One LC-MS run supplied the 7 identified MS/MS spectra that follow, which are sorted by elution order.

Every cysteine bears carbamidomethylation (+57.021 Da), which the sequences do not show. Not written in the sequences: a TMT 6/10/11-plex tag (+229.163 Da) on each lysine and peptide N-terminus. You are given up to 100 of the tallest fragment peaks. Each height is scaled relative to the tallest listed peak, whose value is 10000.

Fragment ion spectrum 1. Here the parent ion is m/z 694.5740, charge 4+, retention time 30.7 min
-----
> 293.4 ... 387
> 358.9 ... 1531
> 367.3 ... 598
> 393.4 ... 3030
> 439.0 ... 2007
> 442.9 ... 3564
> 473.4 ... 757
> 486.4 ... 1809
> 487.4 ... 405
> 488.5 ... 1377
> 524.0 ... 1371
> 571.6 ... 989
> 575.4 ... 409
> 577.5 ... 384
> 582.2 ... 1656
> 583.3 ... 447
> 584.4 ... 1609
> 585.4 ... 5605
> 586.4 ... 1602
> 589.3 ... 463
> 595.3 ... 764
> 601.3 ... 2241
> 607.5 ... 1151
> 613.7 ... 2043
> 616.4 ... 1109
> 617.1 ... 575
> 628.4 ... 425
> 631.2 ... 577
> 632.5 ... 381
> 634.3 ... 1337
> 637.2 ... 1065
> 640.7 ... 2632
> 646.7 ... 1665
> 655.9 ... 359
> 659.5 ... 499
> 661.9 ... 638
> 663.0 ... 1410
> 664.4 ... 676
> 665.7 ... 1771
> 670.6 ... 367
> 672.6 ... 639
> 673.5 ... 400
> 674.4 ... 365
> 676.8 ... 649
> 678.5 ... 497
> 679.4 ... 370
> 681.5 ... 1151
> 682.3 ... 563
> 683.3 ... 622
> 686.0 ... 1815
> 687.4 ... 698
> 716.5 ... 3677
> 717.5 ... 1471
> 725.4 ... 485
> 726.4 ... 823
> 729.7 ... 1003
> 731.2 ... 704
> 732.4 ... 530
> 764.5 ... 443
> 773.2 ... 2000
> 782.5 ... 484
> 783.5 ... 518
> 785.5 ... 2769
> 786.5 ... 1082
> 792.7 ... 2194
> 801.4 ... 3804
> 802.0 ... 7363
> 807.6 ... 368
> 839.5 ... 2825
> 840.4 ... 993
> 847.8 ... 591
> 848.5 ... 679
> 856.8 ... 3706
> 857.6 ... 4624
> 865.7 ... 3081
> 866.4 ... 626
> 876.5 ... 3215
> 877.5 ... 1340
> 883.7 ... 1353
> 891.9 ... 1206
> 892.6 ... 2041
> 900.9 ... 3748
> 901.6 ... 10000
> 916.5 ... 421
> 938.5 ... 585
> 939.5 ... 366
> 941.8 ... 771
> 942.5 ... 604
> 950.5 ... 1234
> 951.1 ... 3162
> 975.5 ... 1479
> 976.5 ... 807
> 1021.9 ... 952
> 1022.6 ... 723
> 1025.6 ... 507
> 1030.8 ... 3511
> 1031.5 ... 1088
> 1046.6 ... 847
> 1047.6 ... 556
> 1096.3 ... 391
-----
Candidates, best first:
- AGQVMCVAQGSGHTHSVGTVCCSR, probability 99%
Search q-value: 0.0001
Peak labels: [(585.4, "b4"), (801.4, "y15^2"), (900.9, "y17^2"), (716.5, "b5"), (1030.8, "y19^2"), (876.5, "b6"), (865.7, "y16^2"), (839.5, "y7"), (601.3, "y17^3"), (773.2, "y14^2"), (486.4, "b3"), (582.2, "y4"), (586.4, "b4 isotope"), (975.5, "b7"), (717.5, "b5 isotope"), (877.5, "b6 isotope"), (950.5, "y18^2"), (729.7, "y13^2"), (840.4, "y7 isotope"), (1046.6, "b8"), (976.5, "b7 isotope"), (938.5, "y8"), (1047.6, "b8 isotope"), (1025.6, "y9"), (782.5, "y6"), (583.3, "y4 isotope"), (487.4, "b3 isotope"), (807.6, "b14^2"), (939.5, "y8 isotope")]

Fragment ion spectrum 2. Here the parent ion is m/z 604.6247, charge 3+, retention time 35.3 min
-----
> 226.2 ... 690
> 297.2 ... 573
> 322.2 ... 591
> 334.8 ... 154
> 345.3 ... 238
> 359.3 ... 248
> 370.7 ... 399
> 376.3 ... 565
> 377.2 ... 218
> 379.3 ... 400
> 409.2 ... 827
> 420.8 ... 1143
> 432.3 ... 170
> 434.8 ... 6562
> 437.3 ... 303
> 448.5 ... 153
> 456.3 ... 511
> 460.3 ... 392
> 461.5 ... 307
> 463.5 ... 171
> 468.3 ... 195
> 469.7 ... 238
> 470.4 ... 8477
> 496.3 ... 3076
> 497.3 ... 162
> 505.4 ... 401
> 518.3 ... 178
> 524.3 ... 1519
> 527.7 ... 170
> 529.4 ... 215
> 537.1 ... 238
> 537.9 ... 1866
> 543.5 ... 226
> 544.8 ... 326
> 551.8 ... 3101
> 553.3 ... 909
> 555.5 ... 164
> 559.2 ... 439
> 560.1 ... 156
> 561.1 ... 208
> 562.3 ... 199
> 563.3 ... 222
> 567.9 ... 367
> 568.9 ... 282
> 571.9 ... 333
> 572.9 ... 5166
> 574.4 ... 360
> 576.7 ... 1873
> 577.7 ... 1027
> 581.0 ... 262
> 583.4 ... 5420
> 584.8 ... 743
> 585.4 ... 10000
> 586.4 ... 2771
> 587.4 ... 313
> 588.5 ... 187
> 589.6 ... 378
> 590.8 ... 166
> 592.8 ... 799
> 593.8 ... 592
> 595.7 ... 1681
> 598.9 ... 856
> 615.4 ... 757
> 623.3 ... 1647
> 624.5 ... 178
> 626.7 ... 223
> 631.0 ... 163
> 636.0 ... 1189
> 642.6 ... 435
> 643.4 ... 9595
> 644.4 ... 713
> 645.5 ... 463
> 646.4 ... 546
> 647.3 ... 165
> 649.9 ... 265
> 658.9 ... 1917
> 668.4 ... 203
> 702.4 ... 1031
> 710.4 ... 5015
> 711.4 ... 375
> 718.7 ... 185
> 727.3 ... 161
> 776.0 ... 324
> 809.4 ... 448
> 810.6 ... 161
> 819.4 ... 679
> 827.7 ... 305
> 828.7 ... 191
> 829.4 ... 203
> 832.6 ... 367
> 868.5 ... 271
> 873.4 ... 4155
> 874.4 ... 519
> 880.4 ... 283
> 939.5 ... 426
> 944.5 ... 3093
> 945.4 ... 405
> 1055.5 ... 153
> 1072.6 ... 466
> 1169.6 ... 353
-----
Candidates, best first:
- EHFPQAYSVDM[Oxidation]SR, probability 99%
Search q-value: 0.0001
Peak labels: [(585.4, "y10^2"), (643.4, "b3"), (470.4, "b6^2"), (434.8, "b5^2"), (710.4, "y6"), (873.4, "y7"), (551.8, "b7^2"), (944.5, "y8"), (496.3, "b2"), (658.9, "y11^2"), (576.7, "y10-NH3^2 or y10-H2O^2"), (595.7, "b8^2"), (623.3, "y5"), (524.3, "y4"), (636.0, "b9-H2O^2"), (702.4, "b10^2"), (598.9, "precursor-H2O^3"), (409.2, "y3"), (615.4, "a3"), (644.4, "b3 isotope"), (819.4, "b12^2"), (322.2, "b3^2"), (874.4, "y7 isotope"), (1072.6, "y9"), (939.5, "b6"), (945.4, "y8 isotope"), (711.4, "y6 isotope"), (1169.6, "y10"), (776.0, "b11^2"), (437.3, "y7^2"), (868.5, "b5"), (359.3, "b1"), (624.5, "y5 isotope"), (497.3, "b2 isotope")]

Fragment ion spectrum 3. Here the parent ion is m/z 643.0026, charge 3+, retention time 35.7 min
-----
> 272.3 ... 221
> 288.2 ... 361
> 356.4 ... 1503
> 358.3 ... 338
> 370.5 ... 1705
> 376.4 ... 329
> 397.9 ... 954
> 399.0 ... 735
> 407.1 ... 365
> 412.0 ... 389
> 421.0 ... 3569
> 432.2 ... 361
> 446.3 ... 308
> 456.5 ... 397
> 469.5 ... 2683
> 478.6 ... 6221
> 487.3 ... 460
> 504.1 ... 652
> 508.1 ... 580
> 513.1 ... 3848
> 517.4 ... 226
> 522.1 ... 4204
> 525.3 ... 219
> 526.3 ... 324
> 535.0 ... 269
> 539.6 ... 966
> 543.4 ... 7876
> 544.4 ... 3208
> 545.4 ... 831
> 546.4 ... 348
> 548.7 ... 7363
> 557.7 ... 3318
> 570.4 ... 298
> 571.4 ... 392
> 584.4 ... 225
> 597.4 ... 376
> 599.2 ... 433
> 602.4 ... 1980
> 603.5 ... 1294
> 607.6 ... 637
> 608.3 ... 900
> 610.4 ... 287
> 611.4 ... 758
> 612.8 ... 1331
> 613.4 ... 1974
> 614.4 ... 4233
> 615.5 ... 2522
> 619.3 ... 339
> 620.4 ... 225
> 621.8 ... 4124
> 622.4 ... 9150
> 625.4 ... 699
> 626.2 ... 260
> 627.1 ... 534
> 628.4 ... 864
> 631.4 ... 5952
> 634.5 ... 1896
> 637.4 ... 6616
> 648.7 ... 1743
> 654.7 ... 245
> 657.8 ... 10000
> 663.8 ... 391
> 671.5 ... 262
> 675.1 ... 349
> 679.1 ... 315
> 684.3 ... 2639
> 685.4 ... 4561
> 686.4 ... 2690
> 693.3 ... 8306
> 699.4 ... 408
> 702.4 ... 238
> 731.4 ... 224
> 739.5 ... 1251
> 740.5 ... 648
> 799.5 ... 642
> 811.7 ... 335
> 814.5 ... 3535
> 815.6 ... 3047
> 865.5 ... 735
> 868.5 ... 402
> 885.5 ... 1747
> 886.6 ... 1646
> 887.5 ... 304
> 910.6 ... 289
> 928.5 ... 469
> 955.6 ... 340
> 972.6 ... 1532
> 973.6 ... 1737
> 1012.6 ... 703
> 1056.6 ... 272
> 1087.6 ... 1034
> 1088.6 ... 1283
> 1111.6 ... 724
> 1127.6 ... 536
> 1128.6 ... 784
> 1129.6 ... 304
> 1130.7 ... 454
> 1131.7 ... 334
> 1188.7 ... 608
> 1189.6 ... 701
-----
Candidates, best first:
- AMIGHTDSAEAAPGTIR, probability 99%
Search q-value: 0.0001
Peak labels: [(657.8, "b11^2"), (693.3, "b12^2"), (543.4, "y5"), (637.4, "precursor-H2O^3"), (478.6, "b7^2"), (685.4, "y7"), (614.4, "y6"), (522.1, "b8^2"), (621.8, "b10^2"), (421.0, "b6^2"), (814.5, "y8"), (557.7, "b9^2"), (686.4, "y7 isotope"), (602.4, "b4"), (885.5, "y9"), (370.5, "b5^2"), (972.6, "y10"), (612.8, "b10-H2O^2"), (739.5, "b5"), (1087.6, "y11"), (740.5, "b5 isotope"), (1188.7, "y12"), (597.4, "y6-NH3"), (288.2, "y2"), (432.2, "b2"), (526.3, "y5-NH3"), (446.3, "y4"), (517.4, "a3"), (584.4, "b4-H2O")]

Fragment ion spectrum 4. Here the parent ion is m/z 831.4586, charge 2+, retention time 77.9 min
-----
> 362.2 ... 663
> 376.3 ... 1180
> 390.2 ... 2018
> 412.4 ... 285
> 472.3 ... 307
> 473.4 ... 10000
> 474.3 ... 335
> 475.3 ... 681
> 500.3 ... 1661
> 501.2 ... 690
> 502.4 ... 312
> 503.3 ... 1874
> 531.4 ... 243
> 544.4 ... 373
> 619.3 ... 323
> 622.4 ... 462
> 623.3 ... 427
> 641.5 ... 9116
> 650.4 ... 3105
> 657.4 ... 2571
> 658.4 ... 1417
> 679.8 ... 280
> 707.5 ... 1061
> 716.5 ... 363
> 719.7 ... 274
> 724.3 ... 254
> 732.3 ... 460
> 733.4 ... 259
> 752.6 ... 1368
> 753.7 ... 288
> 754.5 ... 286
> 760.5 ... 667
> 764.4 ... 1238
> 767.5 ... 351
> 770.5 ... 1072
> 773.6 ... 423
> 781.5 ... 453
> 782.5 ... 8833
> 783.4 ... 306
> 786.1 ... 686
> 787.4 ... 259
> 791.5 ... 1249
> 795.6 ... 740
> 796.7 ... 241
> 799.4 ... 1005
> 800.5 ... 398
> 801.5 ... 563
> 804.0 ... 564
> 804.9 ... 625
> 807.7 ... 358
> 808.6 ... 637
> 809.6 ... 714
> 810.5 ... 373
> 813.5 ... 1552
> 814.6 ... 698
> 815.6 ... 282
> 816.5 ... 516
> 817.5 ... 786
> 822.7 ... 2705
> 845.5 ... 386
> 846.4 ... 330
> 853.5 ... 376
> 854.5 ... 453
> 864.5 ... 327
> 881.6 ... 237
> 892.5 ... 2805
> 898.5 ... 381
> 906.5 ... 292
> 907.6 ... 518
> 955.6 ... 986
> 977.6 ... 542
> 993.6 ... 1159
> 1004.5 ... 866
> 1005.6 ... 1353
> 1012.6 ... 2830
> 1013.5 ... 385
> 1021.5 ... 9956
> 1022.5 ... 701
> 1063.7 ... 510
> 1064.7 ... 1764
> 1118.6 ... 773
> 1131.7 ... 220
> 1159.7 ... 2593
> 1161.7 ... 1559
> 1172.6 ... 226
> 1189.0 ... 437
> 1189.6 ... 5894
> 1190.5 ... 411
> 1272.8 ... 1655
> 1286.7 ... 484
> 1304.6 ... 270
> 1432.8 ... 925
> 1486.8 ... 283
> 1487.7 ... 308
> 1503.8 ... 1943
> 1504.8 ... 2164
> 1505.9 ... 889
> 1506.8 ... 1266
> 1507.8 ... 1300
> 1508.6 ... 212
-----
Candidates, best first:
- CLFGGQEPAPK, probability 99%
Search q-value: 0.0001
Peak labels: [(473.4, "y2"), (1021.5, "b7"), (641.5, "y4"), (1189.6, "b9"), (650.4, "b3"), (1012.6, "y8"), (892.5, "b6"), (822.7, "precursor-H2O^2"), (1159.7, "y9"), (390.2, "b1"), (503.3, "b2"), (1272.8, "y10"), (1161.7, "a9"), (752.6, "y5-H2O"), (764.4, "b5"), (376.3, "y1"), (770.5, "y5"), (707.5, "b4"), (955.6, "y7"), (1004.5, "b7-NH3"), (1118.6, "b8"), (1022.5, "b7 isotope"), (475.3, "a2"), (362.2, "a1"), (1286.7, "b10"), (622.4, "a3"), (1190.5, "b9 isotope"), (1013.5, "y8 isotope"), (898.5, "y6"), (544.4, "y3"), (474.3, "y2 isotope"), (864.5, "a6"), (753.7, "y5-H2O isotope"), (881.6, "y6-NH3"), (1172.6, "b9-NH3")]

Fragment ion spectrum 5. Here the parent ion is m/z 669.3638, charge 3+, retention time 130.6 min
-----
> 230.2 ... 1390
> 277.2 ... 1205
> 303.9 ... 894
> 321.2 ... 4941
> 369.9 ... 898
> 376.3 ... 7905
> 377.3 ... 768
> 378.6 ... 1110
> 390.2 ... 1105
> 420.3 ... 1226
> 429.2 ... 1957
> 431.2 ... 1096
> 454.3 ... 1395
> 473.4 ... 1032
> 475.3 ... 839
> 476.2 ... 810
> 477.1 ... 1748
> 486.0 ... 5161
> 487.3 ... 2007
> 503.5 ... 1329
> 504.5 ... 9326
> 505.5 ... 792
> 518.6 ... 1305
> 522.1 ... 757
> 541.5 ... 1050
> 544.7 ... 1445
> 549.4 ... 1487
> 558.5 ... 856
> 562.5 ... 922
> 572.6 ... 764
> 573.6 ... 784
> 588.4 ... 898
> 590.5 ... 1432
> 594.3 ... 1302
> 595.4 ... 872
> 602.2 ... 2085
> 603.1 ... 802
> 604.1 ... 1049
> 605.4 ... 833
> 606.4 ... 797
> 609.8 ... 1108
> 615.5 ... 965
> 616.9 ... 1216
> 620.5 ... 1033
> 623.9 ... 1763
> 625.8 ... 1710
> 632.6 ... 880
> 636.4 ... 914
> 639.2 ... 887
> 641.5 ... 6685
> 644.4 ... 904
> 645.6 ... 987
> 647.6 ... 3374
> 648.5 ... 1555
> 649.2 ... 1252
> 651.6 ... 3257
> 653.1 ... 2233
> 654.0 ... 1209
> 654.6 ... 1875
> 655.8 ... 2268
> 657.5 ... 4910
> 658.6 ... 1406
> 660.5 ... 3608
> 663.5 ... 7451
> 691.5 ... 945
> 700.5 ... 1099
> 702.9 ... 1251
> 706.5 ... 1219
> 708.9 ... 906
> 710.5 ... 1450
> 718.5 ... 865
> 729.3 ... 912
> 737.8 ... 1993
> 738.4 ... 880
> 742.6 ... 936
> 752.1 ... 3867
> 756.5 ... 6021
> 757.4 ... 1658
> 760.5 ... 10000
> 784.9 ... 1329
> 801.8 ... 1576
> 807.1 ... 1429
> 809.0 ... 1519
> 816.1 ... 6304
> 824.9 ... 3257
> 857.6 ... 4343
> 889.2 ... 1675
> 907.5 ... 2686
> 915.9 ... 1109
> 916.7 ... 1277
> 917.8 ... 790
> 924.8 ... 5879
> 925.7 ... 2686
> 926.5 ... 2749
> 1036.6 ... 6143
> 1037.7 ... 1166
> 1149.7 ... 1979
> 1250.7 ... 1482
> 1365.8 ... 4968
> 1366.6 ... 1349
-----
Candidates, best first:
- CISGIFELTDHQK, probability 99%
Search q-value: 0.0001
Peak labels: [(760.5, "b5"), (504.5, "y2"), (376.3, "y1"), (663.5, "precursor-H2O^3"), (641.5, "y3"), (816.1, "b12^2"), (1036.6, "b7"), (756.5, "y4"), (486.0, "y6^2"), (1365.8, "b10"), (321.2, "y3^2"), (857.6, "y5"), (752.1, "b11^2"), (907.5, "b6"), (487.3, "y2-NH3"), (1149.7, "b8"), (623.9, "y8^2"), (757.4, "y4 isotope"), (809.0, "y12^2"), (1250.7, "b9"), (590.5, "b3"), (454.3, "b6^2 or y9^3"), (1366.6, "b10 isotope"), (503.5, "b2"), (1037.7, "b7 isotope"), (390.2, "b1"), (708.9, "y10^2"), (738.4, "y4-H2O"), (475.3, "a2"), (505.5, "y2 isotope"), (377.3, "y1 isotope"), (572.6, "b3-H2O")]

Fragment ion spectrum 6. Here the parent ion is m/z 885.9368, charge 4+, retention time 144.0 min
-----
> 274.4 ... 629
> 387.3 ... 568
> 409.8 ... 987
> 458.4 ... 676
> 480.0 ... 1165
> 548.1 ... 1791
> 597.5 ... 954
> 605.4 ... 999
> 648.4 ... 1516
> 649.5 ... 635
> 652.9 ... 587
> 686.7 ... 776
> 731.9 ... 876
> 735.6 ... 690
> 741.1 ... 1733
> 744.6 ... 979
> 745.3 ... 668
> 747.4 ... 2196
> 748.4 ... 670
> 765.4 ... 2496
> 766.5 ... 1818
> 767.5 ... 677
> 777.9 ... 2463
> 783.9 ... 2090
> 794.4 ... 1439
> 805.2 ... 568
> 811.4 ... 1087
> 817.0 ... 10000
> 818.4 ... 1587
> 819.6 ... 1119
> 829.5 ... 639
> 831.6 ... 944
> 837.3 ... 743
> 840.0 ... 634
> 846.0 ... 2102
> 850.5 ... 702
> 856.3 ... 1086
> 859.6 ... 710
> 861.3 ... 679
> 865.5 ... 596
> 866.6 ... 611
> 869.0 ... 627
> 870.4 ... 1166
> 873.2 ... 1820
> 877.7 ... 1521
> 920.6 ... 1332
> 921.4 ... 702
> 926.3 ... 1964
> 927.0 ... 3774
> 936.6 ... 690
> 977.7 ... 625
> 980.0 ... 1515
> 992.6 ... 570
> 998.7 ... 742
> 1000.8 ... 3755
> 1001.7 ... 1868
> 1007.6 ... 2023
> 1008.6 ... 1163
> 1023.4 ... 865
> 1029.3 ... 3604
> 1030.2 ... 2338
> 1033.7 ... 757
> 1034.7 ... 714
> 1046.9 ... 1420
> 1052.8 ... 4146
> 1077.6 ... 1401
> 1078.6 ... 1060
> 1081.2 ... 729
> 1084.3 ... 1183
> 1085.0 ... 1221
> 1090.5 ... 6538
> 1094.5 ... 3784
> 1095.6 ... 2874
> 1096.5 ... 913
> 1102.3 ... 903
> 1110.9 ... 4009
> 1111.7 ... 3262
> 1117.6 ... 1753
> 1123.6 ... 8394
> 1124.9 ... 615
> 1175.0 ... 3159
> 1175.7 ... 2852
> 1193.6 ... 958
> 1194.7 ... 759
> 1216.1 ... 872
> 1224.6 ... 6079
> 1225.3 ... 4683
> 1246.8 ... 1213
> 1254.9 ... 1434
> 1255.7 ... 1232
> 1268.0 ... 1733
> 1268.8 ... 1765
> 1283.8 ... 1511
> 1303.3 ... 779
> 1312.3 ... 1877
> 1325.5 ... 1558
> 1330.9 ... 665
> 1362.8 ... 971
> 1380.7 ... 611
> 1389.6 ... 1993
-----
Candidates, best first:
- FVTAVATGGPDNQVHFEGYQVSNQCM[Oxidation]ALVR, probability 99%
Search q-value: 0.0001
Peak labels: [(1224.6, "b21^2"), (1110.9, "b19^2"), (1094.5, "y9"), (927.0, "b16-H2O^2"), (1000.8, "b17^2"), (1029.3, "b18^2"), (1175.0, "b20^2"), (1095.6, "y9 isotope"), (1175.7, "y10-H2O"), (765.4, "y6"), (747.4, "b5 or y6-H2O"), (1007.6, "y8"), (548.1, "y9^2"), (1268.0, "b22^2"), (818.4, "b6"), (648.4, "b4"), (1254.9, "y21^2"), (1077.6, "y9-NH3"), (1008.6, "y8 isotope"), (1078.6, "y9-NH3 isotope"), (605.4, "y5"), (1193.6, "y10"), (597.5, "y10^2"), (1194.7, "y10 isotope"), (1033.7, "b9"), (649.5, "b4 isotope"), (274.4, "y2"), (387.3, "y3")]

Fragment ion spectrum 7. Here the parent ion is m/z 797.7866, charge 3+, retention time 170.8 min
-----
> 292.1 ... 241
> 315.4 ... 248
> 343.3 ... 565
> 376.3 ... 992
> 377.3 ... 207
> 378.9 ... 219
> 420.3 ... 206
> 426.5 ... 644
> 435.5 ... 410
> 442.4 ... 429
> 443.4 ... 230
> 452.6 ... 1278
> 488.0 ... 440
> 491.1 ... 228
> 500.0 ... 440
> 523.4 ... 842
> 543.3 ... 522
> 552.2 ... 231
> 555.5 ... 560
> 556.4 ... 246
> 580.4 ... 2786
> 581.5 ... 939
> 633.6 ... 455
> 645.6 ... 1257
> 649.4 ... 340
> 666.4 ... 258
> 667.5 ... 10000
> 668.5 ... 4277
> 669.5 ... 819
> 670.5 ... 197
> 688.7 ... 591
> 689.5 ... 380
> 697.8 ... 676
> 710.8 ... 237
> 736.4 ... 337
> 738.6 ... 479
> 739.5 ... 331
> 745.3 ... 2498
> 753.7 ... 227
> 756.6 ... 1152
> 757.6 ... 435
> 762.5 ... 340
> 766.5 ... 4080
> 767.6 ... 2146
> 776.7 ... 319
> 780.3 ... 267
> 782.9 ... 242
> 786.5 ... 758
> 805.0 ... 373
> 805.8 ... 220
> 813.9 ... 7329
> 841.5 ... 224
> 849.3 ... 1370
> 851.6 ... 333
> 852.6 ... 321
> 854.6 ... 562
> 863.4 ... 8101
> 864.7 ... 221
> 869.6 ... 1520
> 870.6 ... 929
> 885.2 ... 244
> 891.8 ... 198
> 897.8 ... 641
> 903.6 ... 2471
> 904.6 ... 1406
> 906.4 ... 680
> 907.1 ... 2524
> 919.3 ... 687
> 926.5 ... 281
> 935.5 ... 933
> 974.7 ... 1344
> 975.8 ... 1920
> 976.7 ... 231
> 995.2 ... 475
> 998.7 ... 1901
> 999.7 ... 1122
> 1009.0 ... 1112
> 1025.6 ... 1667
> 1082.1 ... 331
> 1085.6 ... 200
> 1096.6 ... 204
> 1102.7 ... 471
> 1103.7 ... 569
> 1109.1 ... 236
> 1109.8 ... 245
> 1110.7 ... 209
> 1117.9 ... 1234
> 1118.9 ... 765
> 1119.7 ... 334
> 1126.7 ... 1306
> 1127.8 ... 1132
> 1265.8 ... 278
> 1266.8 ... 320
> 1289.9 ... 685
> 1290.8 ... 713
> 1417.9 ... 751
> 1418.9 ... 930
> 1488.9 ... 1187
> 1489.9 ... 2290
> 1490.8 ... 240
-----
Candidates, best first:
- IVLNSIEQYQAHVSGFK, probability 99%
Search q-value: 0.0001
Peak labels: [(667.5, "y4"), (863.4, "b13^2"), (813.9, "b12^2"), (668.5, "y4 isotope"), (766.5, "y5"), (580.4, "y3"), (745.3, "b11^2"), (903.6, "y6"), (767.6, "y5 isotope"), (975.8, "y15^2"), (998.7, "b7"), (869.6, "b6"), (904.6, "y6 isotope"), (974.7, "y7"), (1126.7, "b8"), (452.6, "y6^2"), (645.6, "b9^2"), (1488.9, "b11"), (756.6, "b5"), (1127.8, "b8 isotope"), (999.7, "b7 isotope"), (1009.0, "b16^2"), (376.3, "y1"), (581.5, "y3 isotope"), (935.5, "b15^2"), (870.6, "b6 isotope"), (523.4, "y2"), (1417.9, "b10"), (1289.9, "b9"), (343.3, "b1"), (555.5, "b3"), (738.6, "b5-H2O"), (1102.7, "y8"), (633.6, "y9^2"), (757.6, "b5 isotope"), (442.4, "b2"), (1265.8, "y9"), (315.4, "a1"), (556.4, "b3 isotope"), (377.3, "y1 isotope")]

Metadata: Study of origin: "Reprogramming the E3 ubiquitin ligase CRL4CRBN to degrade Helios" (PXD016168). The origin of the sample is Homo sapiens. Recorded for this sample: run type: fraction series; strain: Jurkat; material: cells; health: T-cell acute lymphoblastic leukemia cell line; time: 4 hours; tmt channels: vehicle (DMSO) x3, ALV1 1 µM, ALV2 1 µM; fraction: 11. Digestion protease: trypsin. How were the spectra acquired? On Orbitrap Fusion Lumos, using CID. Fragments were measured at unit resolution, so match them within 0.5 m/z.